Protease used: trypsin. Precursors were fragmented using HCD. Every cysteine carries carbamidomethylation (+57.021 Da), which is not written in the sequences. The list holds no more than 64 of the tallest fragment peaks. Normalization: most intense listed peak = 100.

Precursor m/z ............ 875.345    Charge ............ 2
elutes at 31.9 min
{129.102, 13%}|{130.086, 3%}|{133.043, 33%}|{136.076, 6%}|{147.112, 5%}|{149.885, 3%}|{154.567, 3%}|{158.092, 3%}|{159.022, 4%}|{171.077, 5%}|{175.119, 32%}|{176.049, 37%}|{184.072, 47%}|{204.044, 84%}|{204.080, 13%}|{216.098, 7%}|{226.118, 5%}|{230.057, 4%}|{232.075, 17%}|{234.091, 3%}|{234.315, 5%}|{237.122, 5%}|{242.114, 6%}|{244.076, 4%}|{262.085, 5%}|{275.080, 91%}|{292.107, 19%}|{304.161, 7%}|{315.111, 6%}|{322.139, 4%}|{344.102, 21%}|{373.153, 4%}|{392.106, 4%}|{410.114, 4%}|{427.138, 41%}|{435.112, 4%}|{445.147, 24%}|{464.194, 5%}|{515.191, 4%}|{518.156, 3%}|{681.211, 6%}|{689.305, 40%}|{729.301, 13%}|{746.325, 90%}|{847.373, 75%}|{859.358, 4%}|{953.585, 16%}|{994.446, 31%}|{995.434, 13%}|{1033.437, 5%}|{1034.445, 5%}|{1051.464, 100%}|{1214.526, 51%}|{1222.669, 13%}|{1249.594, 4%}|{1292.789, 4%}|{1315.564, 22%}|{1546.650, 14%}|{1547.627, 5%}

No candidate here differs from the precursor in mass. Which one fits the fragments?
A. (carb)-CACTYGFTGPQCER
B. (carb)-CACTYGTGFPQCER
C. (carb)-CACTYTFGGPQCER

Candidate A, (carb)-CACTYGFTGPQCER. The matched b and y ions number 14 for A, 12 for B and 12 for C.

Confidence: confident
Annotated peaks: y9 1051.464; b2 275.080; y6 746.325; b1 204.044; y7 847.373; y10 1214.526; y5 689.305; a1 176.049; imm. C(cam) 133.043; y1 175.119; y8 994.446; y11 1315.564; int(AC) 232.075; y13 1546.650; int(AC-CO) 204.080; y6-NH3 729.301; y2 304.161; imm. Y 136.076; b5-H2O 681.211; y3 464.194; y9-NH3 1034.445; int(CT) 262.085; int(PQ) 226.118; b3 435.112; int(CT-H2O) 244.076; int(TYG) 322.139; int(PQCE) 515.191; y1-NH3 158.092; int(CT-CO) 234.091